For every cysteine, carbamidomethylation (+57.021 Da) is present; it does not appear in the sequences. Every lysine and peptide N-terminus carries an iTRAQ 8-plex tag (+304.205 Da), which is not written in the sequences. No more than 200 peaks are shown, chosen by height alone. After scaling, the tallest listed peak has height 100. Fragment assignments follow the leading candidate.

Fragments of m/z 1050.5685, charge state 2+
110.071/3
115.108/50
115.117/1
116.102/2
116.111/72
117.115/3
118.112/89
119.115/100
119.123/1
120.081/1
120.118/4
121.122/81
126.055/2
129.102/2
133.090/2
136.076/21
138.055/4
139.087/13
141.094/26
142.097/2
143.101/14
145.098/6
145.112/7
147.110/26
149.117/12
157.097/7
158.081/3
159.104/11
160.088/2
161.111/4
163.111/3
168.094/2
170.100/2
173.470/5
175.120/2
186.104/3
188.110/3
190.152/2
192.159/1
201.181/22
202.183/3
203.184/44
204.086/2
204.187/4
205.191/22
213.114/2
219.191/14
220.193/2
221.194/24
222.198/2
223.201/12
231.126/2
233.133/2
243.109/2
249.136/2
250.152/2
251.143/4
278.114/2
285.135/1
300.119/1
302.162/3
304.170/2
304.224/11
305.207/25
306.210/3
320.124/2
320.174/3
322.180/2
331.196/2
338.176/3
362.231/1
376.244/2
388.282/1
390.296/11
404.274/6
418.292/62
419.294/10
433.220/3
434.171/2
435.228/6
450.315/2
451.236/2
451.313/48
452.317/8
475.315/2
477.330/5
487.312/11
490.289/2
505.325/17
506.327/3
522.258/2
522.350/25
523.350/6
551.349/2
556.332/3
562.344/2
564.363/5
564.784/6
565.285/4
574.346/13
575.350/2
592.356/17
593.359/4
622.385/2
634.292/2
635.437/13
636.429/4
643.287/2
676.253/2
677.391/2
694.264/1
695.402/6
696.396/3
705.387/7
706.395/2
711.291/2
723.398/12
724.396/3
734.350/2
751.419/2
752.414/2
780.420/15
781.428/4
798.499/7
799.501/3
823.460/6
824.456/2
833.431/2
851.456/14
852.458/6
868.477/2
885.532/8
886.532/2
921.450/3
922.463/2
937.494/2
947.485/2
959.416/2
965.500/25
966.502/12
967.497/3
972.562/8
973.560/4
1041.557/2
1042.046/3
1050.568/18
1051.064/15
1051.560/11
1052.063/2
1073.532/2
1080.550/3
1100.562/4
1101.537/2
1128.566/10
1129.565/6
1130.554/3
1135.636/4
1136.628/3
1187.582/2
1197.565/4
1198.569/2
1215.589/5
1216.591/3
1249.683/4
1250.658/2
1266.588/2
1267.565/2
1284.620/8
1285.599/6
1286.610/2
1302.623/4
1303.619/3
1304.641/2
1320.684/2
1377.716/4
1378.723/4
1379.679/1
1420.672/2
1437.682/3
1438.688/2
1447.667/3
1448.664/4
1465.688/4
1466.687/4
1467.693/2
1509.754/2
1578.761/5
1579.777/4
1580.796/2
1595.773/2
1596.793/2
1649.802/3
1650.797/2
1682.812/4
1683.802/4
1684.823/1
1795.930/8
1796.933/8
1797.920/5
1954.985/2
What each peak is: tag reporter at 119.115, tag reporter at 118.112, tag reporter at 121.122, tag reporter at 116.111, b1 at 418.292, tag reporter at 115.108, y1 at 451.313, y2 at 522.350, b7 at 965.500, Imm-Y at 136.076, precursor 2+ at 1050.568, b3 at 592.356, b2 at 505.325, b5 at 780.420, precursor 2+ isotope at 1051.064, b6 at 851.456, y3 at 635.437, b3-H2O at 574.346, b4 at 723.398, b7 isotope at 966.502, precursor 2+ 2nd isotope at 1051.560, b2-H2O at 487.312, a1 at 390.296, b1 isotope at 419.294, b8 at 1128.566, y1 isotope at 452.317, y6 at 972.562, b10-H2O at 1284.620, y5 at 885.532, y4 at 798.499, b4-H2O at 705.387, b6 isotope at 852.458, a4 at 695.402, y2 isotope at 523.350, b8 isotope at 1129.565, a6 at 823.460, b10-NH3 at 1285.599, a3 at 564.363, b9 at 1215.589, a2 at 477.330, b12 at 1578.761, b3 isotope at 593.359, a8 at 1100.562, b11 at 1465.688, b5 isotope at 781.428, y10 isotope at 1378.723, tag reporter at 120.118, b9-H2O at 1197.565, y8 at 1249.683, y7 at 1135.636, b12 isotope at 1579.777, y13 isotope at 1683.802, y13 at 1682.812, b11-NH3 at 1448.664, y10 at 1377.716, b11 isotope at 1466.687, b10 at 1302.623, y6 isotope at 973.560, b9 isotope at 1216.591, b11-H2O at 1447.667, b13 at 1649.802, tag reporter at 117.115, b7 2nd isotope at 967.497, precursor-NH3 2+ at 1042.046, b2 isotope at 506.327, b4 isotope at 724.396, b10 isotope at 1303.619, a11 at 1437.682, y4 isotope at 799.501, int(NY) at 278.114, a6 isotope at 824.456, b13 isotope at 1650.797, precursor 2+ 3rd isotope at 1052.063, b3-H2O isotope at 575.350, b10-NH3 isotope at 1286.610, y5 isotope at 886.532, y9 at 1320.684, a11 isotope at 1438.688, int(GAN) at 243.109, b4-H2O isotope at 706.395, precursor-H2O 2+ at 1041.557, b9-H2O isotope at 1198.569, b7-H2O at 947.485, b11 2nd isotope at 1467.693, y12 at 1595.773, tag reporter at 116.102, tag reporter at 119.123, tag reporter at 115.117
Best match: LSSMGANYSSYLAK
P(correct): 0.99
Modified residues: only the fixed ones
Theoretical neutral mass: 2099.1182 Da
Mass error: +2.0 ppm
Share of listed intensity explained: 66%
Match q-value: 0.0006
From protein: Troponin T, fast skeletal muscle (TNNT3, Q75NG9)
Species: Sus scrofa
Precursor neutral mass: 2099.122 Da
Residues whose order the peaks leave open: none

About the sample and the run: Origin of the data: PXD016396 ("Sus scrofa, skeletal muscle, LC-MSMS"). Organism(s): Sus scrofa domesticus. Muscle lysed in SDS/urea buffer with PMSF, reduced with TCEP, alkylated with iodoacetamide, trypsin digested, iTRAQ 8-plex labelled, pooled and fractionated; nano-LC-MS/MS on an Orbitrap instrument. The sample: run type: fraction series; strain: Duroc x Landrace x Large White crossbred; material: longissimus dorsi skeletal muscle; multiplexed diets: control (1.31% lysine), lysine deficiency (0.83% lysine), lysine rescue, pooled reference; fraction: 8. enzyme=trypsin. Peptides were fragmented with HCD and the spectra were recorded on Orbitrap Fusion.